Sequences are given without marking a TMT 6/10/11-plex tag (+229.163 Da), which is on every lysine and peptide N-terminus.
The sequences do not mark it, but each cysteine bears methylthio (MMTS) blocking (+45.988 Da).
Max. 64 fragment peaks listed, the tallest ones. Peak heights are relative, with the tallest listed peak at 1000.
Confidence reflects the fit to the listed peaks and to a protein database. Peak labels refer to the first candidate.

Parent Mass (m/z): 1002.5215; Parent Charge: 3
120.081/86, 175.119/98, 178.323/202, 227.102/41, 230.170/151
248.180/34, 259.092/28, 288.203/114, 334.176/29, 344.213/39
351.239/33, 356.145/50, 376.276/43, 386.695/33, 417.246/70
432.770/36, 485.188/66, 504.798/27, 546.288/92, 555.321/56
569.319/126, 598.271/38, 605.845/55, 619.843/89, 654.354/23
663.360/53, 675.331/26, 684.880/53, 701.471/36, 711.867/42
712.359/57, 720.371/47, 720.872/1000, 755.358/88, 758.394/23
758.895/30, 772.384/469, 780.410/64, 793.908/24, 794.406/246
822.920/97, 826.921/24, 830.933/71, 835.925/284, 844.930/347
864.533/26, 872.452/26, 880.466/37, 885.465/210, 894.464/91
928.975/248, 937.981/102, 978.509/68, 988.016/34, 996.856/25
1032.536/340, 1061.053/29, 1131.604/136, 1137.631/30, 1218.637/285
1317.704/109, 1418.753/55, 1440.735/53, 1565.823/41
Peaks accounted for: imm F = 120.08, y1 = 175.12, int(PE) = 227.10, whole tag = 230.17, int(EE) = 259.09, y2 = 288.20, int(SVF) = 334.18, b1 = 344.21, b2^2 = 351.24, int(PEE) = 356.15, y6^2 = 386.70, y3 = 417.25, b3^2 = 432.77, int(PEEE) = 485.19, b5^2 = 504.80, y4 = 546.29, b6^2 = 569.32, int(PEEEL) = 598.27, b7^2 = 619.84, b8-18^2 = 654.35, b8^2 = 663.36, y5 = 675.33, b2 = 701.47, b9-18^2 = 711.87, b9-17^2 = 712.36, b9^2 = 720.87, y6-17 = 755.36, y6 = 772.38, b10^2 = 794.41, b11-18^2 = 835.93, b11^2 = 844.93, b3 = 864.53, y7 = 885.47, b12^2 = 894.46, b13-18^2 = 928.98, b13^2 = 937.98, b14-18^2 = 978.51, y8 = 1032.54, b15^2 = 1061.05, y9 = 1131.60, b6 = 1137.63, y10 = 1218.64, y11 = 1317.70, y12 = 1418.75, b9 = 1440.74, y13 = 1565.82
Putative peptide: NKYGSETSDFTVSVFIPEEELR
Confidence: almost certain
Other candidates: none close
Modifications: only the fixed ones; Monoisotopic mass: 3004.5435 Da; Error: -0.3 ppm; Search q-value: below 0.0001; Protein: Myomesin-1 (Myom1, Q62234); Neutral mass: 3004.543 Da; Residues whose order the peaks leave open: G4-S5

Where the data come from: The material is from Mus musculus. The study asks how the natural compound Corylin delays aging in mice, using proteome, phosphoproteome and lysine acetylome profiling of quadriceps, kidney and liver from male and female mice. Young, aged, and aged Corylin-treated mice are compared, with samples multiplexed by TMT 10-plex labeling alongside a pooled reference channel. These runs are the phosphoproteome part. Proteins were cut into peptides with trypsin. Tandem mass spectra were obtained on Orbitrap Fusion Lumos.